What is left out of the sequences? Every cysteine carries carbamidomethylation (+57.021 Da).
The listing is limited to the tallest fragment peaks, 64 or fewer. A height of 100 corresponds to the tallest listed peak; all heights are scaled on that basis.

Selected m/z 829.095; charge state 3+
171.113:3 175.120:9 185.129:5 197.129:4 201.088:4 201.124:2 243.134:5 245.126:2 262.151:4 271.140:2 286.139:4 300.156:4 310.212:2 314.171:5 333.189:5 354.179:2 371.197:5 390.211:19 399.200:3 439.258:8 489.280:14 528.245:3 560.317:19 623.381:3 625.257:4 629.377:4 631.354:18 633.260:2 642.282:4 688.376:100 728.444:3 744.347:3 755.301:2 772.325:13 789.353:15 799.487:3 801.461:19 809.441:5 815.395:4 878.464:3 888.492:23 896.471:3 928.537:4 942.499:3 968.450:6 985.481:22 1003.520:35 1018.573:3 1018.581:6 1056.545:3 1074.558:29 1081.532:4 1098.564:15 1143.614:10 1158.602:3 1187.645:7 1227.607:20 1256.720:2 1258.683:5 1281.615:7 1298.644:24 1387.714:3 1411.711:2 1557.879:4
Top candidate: GVNGAENFPVIEALADSLGAAVGASR
Confidence: almost certain, 99%
Modifications: none
Monoisotopic mass: 2484.2609 Da
Bonds covered: 21 of 25
Protein match: Acryloyl-CoA reductase electron transfer subunit beta (acrA, A0ABY3ZAH2)
Species: Streptomyces rimosus
Measured neutral mass: 2484.263 Da
Matched peaks:
171.113 3 int LG
175.120 9 y1
185.129 5 int AL
197.129 4 int PV
201.088 4 int AE
201.124 2 int SL
243.134 5 int IE
245.126 2 y2-NH3
262.151 4 y2
271.140 2 b3
286.139 4 ?
300.156 4 int LAD
310.212 2 int PVI
314.171 5 int IEA
333.189 5 y3
354.179 2 ?
371.197 5 ?
390.211 19 y4
399.200 3 b5
439.258 8 int PVIE
489.280 14 y5
528.245 3 b6
560.317 19 y6
623.381 3 int PVIEAL
625.257 4 b7-NH3
629.377 4 ?
631.354 18 y7
633.260 2 ?
642.282 4 b7
688.376 100 y8
728.444 3 ?
744.347 3 ?
755.301 2 ?
772.325 13 b8-NH3
789.353 15 b8
799.487 3 ?
801.461 19 y9
809.441 5 ?
815.395 4 ?
878.464 3 ?
888.492 23 y10
896.471 3 ?
928.537 4 ?
942.499 3 ?
968.450 6 b10-NH3
985.481 22 b10
1003.520 35 y11
1018.573 3 ?
1018.581 6 ?
1056.545 3 y12-H2O
1074.558 29 y12
1081.532 4 b11-NH3
1098.564 15 b11
1143.614 10 ?
1158.602 3 ?
1187.645 7 y13
1227.607 20 b12
1256.720 2 ?
1258.683 5 y14
1281.615 7 b13-NH3
1298.644 24 b13
1387.714 3 y15
1411.711 2 b14
1557.879 4 ?

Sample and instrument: Sample: Streptomyces rimosus subsp. rimosus. Sample conditions: material: cells. Proteolysis: trypsin. Acquired on Q Exactive HF. Fragment m/z values are singly charged equivalents where a charge could be assigned, and as recorded otherwise.